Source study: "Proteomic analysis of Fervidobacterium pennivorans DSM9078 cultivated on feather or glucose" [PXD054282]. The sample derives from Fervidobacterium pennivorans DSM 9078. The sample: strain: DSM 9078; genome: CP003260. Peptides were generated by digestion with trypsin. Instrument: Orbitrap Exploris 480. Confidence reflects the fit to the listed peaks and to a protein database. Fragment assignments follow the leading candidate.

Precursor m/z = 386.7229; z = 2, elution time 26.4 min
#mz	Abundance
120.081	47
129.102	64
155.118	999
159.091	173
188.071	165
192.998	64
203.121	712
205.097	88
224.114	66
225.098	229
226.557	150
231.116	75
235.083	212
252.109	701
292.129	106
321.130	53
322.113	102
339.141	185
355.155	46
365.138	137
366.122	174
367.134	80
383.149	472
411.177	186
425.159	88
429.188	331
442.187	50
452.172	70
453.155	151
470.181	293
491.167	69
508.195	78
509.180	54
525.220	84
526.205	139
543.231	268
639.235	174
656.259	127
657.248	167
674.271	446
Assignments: 129.102 y1-H2O
Peptide: C(cam)PVIGVK
Posterior probability: 60%
Alternative assignments: nothing close